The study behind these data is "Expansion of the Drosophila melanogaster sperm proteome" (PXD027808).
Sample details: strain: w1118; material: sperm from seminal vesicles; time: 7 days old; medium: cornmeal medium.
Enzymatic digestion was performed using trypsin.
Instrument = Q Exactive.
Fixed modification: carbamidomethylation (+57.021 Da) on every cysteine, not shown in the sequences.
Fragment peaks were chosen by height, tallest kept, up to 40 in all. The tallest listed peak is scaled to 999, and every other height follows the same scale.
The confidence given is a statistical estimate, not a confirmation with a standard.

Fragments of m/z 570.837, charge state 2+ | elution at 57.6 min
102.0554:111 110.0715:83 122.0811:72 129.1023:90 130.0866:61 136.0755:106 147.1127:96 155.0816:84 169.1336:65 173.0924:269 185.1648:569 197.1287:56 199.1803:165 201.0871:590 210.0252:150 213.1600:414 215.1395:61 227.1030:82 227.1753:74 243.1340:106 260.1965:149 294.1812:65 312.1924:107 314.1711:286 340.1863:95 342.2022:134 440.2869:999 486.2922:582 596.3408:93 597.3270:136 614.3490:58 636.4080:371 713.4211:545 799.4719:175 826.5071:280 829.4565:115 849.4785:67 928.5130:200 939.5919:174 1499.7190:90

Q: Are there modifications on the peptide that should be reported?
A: None.

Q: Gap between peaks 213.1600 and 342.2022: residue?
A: The gap equals 129.0422 and corresponds to glutamate (E), which has a residue mass of 129.0426.

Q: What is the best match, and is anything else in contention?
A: VLEYPVPPVK 99%

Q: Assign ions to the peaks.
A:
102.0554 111 imm(E)
110.0715 83 n/a
122.0811 72 n/a
129.1023 90 y1-H2O
130.0866 61 y1-NH3
136.0755 106 imm(Y)
147.1127 96 y1
155.0816 84 n/a
169.1336 65 n/a
173.0924 269 n/a
185.1648 569 a2
197.1287 56 n/a
199.1803 165 n/a
201.0871 590 n/a
210.0252 150 n/a
213.1600 414 b2
215.1395 61 n/a
227.1030 82 n/a
227.1753 74 n/a
243.1340 106 n/a
260.1965 149 n/a
294.1812 65 int PVP
312.1924 107 n/a
314.1711 286 n/a
340.1863 95 n/a
342.2022 134 b3
440.2869 999 y4
486.2922 582 n/a
596.3408 93 n/a
597.3270 136 n/a
614.3490 58 n/a
636.4080 371 y6
713.4211 545 n/a
799.4719 175 y7
826.5071 280 n/a
829.4565 115 n/a
849.4785 67 n/a
928.5130 200 y8
939.5919 174 n/a
1499.7190 90 n/a

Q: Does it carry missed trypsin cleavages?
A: Missed cleavages: none.